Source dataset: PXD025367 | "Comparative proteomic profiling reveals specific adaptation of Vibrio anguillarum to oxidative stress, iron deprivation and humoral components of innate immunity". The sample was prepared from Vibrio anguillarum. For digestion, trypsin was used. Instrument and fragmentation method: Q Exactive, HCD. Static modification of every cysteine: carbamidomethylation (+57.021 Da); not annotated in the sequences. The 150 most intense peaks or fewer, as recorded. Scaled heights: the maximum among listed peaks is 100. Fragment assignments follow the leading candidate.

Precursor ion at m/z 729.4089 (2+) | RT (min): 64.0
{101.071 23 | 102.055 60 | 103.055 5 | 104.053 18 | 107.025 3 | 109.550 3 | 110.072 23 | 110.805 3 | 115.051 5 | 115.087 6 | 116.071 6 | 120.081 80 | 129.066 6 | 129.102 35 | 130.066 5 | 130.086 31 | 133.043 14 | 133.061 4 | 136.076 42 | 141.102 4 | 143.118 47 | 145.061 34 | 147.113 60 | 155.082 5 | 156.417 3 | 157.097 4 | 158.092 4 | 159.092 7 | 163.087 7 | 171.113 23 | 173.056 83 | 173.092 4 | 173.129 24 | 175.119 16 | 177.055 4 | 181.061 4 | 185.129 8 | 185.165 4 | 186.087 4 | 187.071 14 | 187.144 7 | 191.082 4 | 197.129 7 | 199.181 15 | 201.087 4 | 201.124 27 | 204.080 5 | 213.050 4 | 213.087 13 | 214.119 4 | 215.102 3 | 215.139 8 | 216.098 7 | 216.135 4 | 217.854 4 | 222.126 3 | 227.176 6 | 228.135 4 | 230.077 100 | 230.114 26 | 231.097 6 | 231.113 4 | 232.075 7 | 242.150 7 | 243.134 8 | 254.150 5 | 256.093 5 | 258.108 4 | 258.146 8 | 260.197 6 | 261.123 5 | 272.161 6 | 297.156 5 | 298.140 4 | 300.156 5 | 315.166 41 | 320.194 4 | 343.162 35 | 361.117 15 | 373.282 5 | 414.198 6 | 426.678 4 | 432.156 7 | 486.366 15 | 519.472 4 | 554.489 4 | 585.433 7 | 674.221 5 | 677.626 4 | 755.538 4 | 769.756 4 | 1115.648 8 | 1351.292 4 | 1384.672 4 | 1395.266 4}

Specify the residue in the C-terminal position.
It is lysine (K).

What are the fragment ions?
imm. E: 102.055
y1-H2O: 129.102
y1-NH3: 130.086
imm. C(cam): 133.043
a1: 145.061
y1: 147.113
b1: 173.056
b2: 230.077
GIA internal: 242.150
y2: 260.197
EAV internal: 300.156
a3: 315.166
b3: 343.162
ACE internal: 361.117
y3: 373.282
b4: 414.198
ACEA internal: 432.156
y4: 486.366
y5: 585.433
y7: 755.538
y10: 1115.648

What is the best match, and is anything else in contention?
[Carbamyl]-EGIACEAVVLLIK
Confidence in the match: good, 90%

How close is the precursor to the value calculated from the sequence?
Compared with the calculated m/z (729.4053), the error amounts to +5.0 ppm.

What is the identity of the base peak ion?
The ion b2 gives the peak at m/z 230.077; it corresponds to the first 2 residues (EG), charge 1+.

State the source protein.
2-C-methyl-D-erythritol 2,4-cyclodiphosphate synthase (ispF, A0A191W1E9), residues 145 to 157.